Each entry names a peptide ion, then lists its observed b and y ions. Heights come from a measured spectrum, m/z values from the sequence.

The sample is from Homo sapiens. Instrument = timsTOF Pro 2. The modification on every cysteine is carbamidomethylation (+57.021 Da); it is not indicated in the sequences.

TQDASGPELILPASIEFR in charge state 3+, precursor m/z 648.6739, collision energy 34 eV
560.231/100 <b6+>,
564.314/53 <y4+>,
651.346/18 <y5+>,
722.383/20 <y6+>,
786.326/38 <b8+>,
819.436/44 <y7+>

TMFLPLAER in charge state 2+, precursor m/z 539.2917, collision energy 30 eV
375.199/37 <y3+>,
380.164/52 <b3+>,
488.283/48 <y4+>,
585.336/100 <y5+>,
698.420/91 <y6+>,
845.488/100 <y7+>,
976.528/10 <y8+>

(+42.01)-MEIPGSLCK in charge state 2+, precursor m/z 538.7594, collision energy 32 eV
303.101/100 <b2+>,
307.143/28 <y2+>,
420.228/65 <y3+>,
564.281/69 <y5+>,
661.334/88 <y6+>

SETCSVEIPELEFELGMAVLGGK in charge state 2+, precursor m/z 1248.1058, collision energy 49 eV
544.345/58 <y6+>,
664.261/67 <b6+>,
732.407/74 <y8+>,
793.303/88 <b7+>,
906.387/100 <b8+>,
1250.645/81 <y12+>,
1521.678/40 <b13+>